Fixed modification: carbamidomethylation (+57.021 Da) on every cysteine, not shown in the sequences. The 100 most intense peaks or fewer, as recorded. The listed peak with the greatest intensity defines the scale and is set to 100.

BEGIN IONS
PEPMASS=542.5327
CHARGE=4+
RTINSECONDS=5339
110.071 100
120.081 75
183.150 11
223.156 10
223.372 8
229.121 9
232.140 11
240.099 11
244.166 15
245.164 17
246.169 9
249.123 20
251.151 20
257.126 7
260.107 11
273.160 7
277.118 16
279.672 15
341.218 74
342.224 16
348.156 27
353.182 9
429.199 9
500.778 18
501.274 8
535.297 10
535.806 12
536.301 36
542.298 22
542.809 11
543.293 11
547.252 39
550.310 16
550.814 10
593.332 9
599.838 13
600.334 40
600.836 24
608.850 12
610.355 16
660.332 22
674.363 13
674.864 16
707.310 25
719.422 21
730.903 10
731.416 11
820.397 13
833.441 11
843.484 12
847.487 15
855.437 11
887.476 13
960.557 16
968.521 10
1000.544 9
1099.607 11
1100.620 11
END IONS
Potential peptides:
1. FEAMLDLMQQLQALGHPPK (prob. 99%)
PTMs: none | Chemical formula: C97H155N25O27S2 | Calculated monoisotopic mass: 2166.0966 Da | Intensity explained: 57% | Bonds covered: 11 of 18 | Source protein: Peroxisomal biogenesis factor 19 (Pex19, Q8VCI5) | Protein's organism: Mus musculus | Precursor neutral mass: 2166.102 Da
Peak identities:
* 110.071 = imm H
* 120.081 = imm F
* 341.218 = y3
* 600.334 = y11-NH3^2+
* 536.301 = y10-NH3^2+
* 348.156 = b3
* 707.310 = b6
* 600.836 = y11-NH3^2+ iso1
* 719.422 = y7
* 249.123 = a2
* 277.118 = b2
* 674.864 = y12^2+ iso1
* 342.224 = y3 iso1
* 960.557 = y9
* 847.487 = y8
* 244.166 = y2
* 820.397 = b7
* 674.363 = y12^2+
* 608.850 = y11^2+
* 260.107 = internal-MQ
* 535.297 = y5
* 730.903 = y13^2+
* 257.126 = internal-QQ

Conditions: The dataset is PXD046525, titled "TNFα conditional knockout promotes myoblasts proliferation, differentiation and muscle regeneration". The sample was sourced from Mus musculus. The sample: material: primary myoblasts; genotype: floxed control (Tnf flox); time: 2 days differentiation; extract: cytoplasmic protein fraction. Digestion of the proteins employed trypsin. Spectra from Orbitrap Exploris 480, fragmentation method HCD.